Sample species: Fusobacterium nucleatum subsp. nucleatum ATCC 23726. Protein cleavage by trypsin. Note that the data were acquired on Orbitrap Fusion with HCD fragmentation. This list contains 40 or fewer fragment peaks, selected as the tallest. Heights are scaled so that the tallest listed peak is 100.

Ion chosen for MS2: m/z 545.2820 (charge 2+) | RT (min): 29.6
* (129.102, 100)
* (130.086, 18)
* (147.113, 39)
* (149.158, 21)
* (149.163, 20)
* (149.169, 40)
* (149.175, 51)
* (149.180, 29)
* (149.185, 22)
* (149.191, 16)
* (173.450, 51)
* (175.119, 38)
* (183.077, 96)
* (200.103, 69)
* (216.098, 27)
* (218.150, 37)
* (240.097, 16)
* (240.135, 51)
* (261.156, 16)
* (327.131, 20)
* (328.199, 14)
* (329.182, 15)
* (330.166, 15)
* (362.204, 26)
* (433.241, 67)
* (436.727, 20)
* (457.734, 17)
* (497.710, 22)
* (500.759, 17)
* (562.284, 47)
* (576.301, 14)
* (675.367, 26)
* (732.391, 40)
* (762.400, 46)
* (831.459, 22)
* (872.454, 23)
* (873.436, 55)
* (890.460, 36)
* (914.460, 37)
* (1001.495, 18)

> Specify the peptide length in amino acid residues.
10 residues in total.

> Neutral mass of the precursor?
The m/z less the proton mass (1.00728), all multiplied by 2, is 1088.549 Da.

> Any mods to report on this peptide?
No, none to report.

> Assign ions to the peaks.
y1-H2O (129.102), y1-NH3 (130.086), y1 (147.113), b2-NH3 (183.077), b2 (200.103), int(QS) (216.098), y2 (218.150), y3-H2O (328.199), y3-NH3 (329.182), int(SLE) (330.166), y4 (433.241), y8-H2O^2 (436.727), y9-H2O^2 (500.759), y5 (562.284), y6 (675.367), y7 (762.400), y8-H2O (872.454), y8-NH3 (873.436), y8 (890.460), y9-NH3 (1001.495)

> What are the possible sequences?
AQQSLESQAK
Estimated confidence: 0.99
Alternatives: -

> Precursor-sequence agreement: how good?
By calculation the m/z is 545.2804, which means an error of +3.0 ppm.

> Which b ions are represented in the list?
b2.

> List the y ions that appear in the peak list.
y1, y2, y4, y5, y6, y7 and y8.